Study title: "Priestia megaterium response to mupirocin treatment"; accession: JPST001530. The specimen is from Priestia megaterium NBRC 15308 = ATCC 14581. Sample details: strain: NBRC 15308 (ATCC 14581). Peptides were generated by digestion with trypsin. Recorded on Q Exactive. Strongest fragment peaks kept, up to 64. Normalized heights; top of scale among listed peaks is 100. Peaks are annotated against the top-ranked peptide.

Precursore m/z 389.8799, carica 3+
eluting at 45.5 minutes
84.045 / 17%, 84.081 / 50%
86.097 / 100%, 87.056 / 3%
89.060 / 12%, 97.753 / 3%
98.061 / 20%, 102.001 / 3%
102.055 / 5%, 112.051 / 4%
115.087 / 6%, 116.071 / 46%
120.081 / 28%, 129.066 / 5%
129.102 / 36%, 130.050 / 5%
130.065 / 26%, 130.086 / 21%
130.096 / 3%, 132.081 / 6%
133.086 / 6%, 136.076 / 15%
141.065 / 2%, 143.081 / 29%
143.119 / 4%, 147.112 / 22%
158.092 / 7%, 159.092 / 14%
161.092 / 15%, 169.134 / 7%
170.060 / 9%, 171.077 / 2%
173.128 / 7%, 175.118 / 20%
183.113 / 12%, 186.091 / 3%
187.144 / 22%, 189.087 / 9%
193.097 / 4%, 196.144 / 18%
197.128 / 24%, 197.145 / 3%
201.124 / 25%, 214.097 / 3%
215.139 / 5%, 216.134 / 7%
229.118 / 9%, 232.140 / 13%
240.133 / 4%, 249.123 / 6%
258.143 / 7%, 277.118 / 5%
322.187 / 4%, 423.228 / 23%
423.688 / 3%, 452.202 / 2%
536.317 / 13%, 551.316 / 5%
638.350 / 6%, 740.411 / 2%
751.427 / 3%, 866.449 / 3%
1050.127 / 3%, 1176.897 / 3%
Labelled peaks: 147.112 = y1+ +K; 423.228 = y3+ +FE; 551.316 = y4+ +K; 638.350 = y5+ +S; 751.427 = y6+ +L; 866.449 = y7+ +D; 189.087 = b2+ +ST; 129.102 = y1-H2O+; 130.086 = y1-NH3+; 258.143 = y2-H2O+; 171.077 = b2-H2O+; 161.092 = a2+; 84.045 = imm. E-H2O; 84.081 = imm. K-NH3; 86.097 = imm. L/I; 102.055 = imm. E; 120.081 = imm. F
Candidate sequences:
1) STIDLSKFEK | secure, 99%
Modifications: none
Chemical formula: C52H86N12O18
Bonds covered: 7 of 9
Precursor neutral mass: 1166.618 Da
Order not shown by the fragments: S1-T2, F8-E9